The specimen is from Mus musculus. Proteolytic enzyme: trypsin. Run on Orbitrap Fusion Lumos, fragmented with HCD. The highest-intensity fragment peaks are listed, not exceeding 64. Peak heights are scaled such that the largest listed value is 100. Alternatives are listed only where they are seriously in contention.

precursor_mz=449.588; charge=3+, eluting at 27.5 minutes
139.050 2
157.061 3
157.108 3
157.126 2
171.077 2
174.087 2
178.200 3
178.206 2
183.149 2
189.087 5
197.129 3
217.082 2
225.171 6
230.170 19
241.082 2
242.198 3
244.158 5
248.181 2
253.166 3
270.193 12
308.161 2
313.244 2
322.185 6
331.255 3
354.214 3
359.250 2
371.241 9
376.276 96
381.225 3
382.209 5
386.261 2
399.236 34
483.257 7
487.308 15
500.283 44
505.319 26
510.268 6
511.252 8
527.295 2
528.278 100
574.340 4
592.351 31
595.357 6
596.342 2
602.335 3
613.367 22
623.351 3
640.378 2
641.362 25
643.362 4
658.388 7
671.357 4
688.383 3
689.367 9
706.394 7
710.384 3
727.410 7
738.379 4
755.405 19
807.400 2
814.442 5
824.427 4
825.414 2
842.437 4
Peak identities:
376.276 y1
505.319 y2
253.166 y2(2+)
592.351 y3
706.394 y4
270.193 b2
399.236 b3
528.278 b4
641.362 b5
755.405 b6
842.437 b7
359.250 y1-NH3
487.308 y2-H2O
244.158 y2-H2O(2+)
574.340 y3-H2O
688.383 y4-H2O
689.367 y4-NH3
381.225 b3-H2O
382.209 b3-NH3
510.268 b4-H2O
511.252 b4-NH3
623.351 b5-H2O
738.379 b6-NH3
824.427 b7-H2O
825.414 b7-NH3
242.198 a2
371.241 a3
500.283 a4
613.367 a5
727.410 a6
814.442 a7
189.087 SE-CO internal
217.082 SE internal
230.170 whole tag
Candidates, best first:
  RLEELNSEK[TMT6plex], 99%
Modified residues: a TMT 6/10/11-plex tag on K9
Molecular formula: C54[13C]4H100N15[15N]O20
Calculated mass: 1345.7404 Da
Explained intensity: 86%
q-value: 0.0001
From protein: Glycogen debranching enzyme (Agl, F8VPN4)
Protein positions: 377-385
Neutral mass: 1345.742 Da
Residues whose order the peaks leave open: R1-L2